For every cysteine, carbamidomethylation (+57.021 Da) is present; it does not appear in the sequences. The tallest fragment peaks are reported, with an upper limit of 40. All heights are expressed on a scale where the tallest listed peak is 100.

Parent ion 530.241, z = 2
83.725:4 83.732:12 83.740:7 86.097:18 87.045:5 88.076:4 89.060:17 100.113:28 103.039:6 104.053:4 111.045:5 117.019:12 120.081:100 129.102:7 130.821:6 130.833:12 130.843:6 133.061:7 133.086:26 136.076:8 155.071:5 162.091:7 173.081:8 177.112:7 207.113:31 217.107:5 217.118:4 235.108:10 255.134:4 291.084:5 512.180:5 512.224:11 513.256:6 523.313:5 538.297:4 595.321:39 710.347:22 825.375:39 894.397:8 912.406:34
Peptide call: FSDDGYRTV
Assignment confidence: 99%
Alternatives: none in contention
Mods: none
Elemental formula: C46H66N12O17
Calculated monoisotopic mass: 1058.4669 Da
Backbone bonds with an ion: 5 of 8
Observed mass: 1058.467 Da
Fragment assignments:
83.725 4 unassigned
83.732 12 unassigned
83.740 7 unassigned
86.097 18 unassigned
87.045 5 unassigned
88.076 4 unassigned
89.060 17 unassigned
100.113 28 unassigned
103.039 6 unassigned
104.053 4 unassigned
111.045 5 unassigned
117.019 12 unassigned
120.081 100 imm(F)
129.102 7 unassigned
130.821 6 unassigned
130.833 12 unassigned
130.843 6 unassigned
133.061 7 unassigned
133.086 26 unassigned
136.076 8 imm(Y)
155.071 5 unassigned
162.091 7 unassigned
173.081 8 unassigned
177.112 7 unassigned
207.113 31 a2
217.107 5 unassigned
217.118 4 unassigned
235.108 10 b2
255.134 4 unassigned
291.084 5 unassigned
512.180 5 unassigned
512.224 11 unassigned
513.256 6 unassigned
523.313 5 unassigned
538.297 4 y4
595.321 39 y5
710.347 22 y6
825.375 39 y7
894.397 8 y8-H2O
912.406 34 y8

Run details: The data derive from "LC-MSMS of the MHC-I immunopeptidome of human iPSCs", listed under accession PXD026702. Species of origin: Homo sapiens. Experimental condition: strain: hiPSC22; material: cells; treatment: untreated; extract: MHC class I immunoprecipitation (W6/32). Enzyme field: none; sample not digested. Analysis was carried out on Q Exactive HF.